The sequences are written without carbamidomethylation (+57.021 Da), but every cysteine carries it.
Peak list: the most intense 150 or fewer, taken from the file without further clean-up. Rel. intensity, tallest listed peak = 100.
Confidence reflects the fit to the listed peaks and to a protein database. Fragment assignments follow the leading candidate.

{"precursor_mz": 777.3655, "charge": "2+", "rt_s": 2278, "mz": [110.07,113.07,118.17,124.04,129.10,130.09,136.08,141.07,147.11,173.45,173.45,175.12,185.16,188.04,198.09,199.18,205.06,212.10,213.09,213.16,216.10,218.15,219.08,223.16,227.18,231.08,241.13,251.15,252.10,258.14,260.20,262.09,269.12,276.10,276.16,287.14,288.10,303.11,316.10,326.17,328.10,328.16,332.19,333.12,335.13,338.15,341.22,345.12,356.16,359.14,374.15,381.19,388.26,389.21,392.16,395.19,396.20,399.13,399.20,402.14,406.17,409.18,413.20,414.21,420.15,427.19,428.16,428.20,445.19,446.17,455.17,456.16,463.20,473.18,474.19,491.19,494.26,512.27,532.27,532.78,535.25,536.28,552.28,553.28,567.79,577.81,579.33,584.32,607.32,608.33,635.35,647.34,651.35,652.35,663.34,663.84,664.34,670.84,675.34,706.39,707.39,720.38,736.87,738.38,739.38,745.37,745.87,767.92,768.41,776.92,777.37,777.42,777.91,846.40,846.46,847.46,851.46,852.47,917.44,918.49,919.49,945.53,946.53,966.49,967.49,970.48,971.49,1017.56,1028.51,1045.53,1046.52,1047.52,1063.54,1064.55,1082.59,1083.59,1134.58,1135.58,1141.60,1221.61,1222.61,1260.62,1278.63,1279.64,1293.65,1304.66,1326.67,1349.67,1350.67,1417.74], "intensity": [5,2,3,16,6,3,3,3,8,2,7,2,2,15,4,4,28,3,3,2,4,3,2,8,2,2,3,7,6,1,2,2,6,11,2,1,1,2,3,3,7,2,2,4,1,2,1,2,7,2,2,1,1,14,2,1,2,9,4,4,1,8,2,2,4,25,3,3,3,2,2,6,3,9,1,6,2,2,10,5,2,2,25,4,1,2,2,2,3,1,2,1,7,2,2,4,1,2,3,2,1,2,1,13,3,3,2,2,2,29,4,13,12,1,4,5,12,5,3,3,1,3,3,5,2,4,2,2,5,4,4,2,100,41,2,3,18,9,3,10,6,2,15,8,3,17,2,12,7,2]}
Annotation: y1 147.11 | y2 218.15 | y3 332.19 | y4 389.21 | y5 552.28 | y6 651.35 | y7 738.38 | y8 851.46 | y9 966.49 | y10 1063.54 | y10^2 532.27 | y11 1134.58 | y11^2 567.79 | y12 1221.61 | y13 1278.63 | y14 1349.67 | y14^2 675.34 | b2 205.06 | b3 276.10 | b4 333.12 | b5 420.15 | b6 491.19 | y1-H2O 129.10 | y1-NH3 130.09 | y5-NH3 535.25 | y10-H2O 1045.53 | y10-NH3 1046.52 | y13-H2O 1260.62 | b2-CH4SO 141.07 | b3-CH4SO 212.10 | b4-CH4SO 269.12 | b5-CH4SO 356.16 | b5-H2O 402.14 | b6-CH4SO 427.19 | b6-H2O 473.18 | a5 392.16 | a6 463.20 | p-CH4SO^2 745.37 | int AGS-H2O 198.09 | int PD 213.09 | int AGS 216.10 | int M[Oxidation]A 219.08 | int AGSA 287.14 | int PDL 326.17 | int YGN 335.13 | int YGNA 406.17 | int PDLS 413.20 | int PDLSV 512.27 | Imm-Y 136.08 | b6-CH4SO iso1 428.20 | b6-H2O iso1 474.19 | y10^2 iso1 532.78 | y5 iso1 553.28 | y6 iso1 652.35 | y7 iso1 739.38 | p-CH4SO^2 iso1 745.87 | y8 iso1 852.47 | y9 iso1 967.49 | y10-NH3 iso1 1047.52 | y10 iso1 1064.55 | y11 iso1 1135.58 | y12 iso1 1222.61 | y13 iso1 1279.64 | y14 iso1 1350.67
Assignment: GM[Oxidation]AGSAPDLSVYGNAK
Conf.: firm
Mods: oxidation on M2; Calculated mass: 1552.7192 Da; Matched intensity: 62%; Bonds covered: 14 of 15; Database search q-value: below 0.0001; Protein match: Cytochrome c oxidase subunit III (ccoP, A0AA86DZ22); Organism: Sulfurospirillum multivorans; Precursor neutral mass: 1552.716 Da; Residues whose order the peaks leave open: G1-M2
Probably co-isolated: IINEHVSIEEGAIK [z=2] - b2 227.18 | y2 260.20 | b3 341.22 | y4 388.26 | b5 607.32 | b6 706.39 | y8 846.46 | y9 945.53 | y10 1082.59

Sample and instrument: Species listed for the study: Sulfurospirillum multivorans and Sulfurospirillum cavolei NBRC 109482. Conditions of this sample: material: cells; extract: crude extract, short SDS gel cleanup. Protease for the digest: trypsin. Mass spectrometer: Orbitrap Fusion. Fragmentation method: HCD.